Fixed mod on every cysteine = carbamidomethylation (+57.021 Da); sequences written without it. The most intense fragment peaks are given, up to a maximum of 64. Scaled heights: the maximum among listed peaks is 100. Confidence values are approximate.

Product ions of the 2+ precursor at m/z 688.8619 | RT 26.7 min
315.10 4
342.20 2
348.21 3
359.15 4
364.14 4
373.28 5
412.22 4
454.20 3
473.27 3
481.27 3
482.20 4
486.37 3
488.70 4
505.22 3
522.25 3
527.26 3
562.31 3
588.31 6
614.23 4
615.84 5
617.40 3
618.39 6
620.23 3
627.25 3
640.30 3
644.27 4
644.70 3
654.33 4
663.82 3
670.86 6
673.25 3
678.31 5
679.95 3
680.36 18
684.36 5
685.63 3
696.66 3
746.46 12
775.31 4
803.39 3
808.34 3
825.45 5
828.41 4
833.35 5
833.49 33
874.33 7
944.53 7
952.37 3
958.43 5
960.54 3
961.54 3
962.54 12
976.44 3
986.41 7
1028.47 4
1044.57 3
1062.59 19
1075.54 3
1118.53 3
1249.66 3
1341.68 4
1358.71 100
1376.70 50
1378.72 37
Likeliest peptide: QGETQSEMLLLK
Probability: 99%
Not ruled out: none in contention
Elemental formula: C58H101N15O21S
Explained intensity: 25%
Backbone bonds with an ion: 7 of 11
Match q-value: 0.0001
Measured neutral mass: 1375.709 Da
Annotated peaks:
373.28 y3
486.37 y4
617.40 y5
746.46 y6
833.49 y7
961.54 y8
481.27 y8 2+
1062.59 y9
944.53 y8-NH3
1044.57 y9-H2O
615.84 y11-H2O 2+
874.33 b8-NH3
680.36 p-NH3 2+

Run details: The biological material was derived from Phytophthora nicotianae. The sample: material: zoospore flagella membrane fraction; time: zoospore stage; medium: V8 liquid medium, then 2% water agar for 7 days, zoospores released in water; extract: membrane-enriched (Mem-PER), SDS-PAGE gel band in-gel tryptic digest. Digest: trypsin. Spectra were acquired on timsTOF Pro.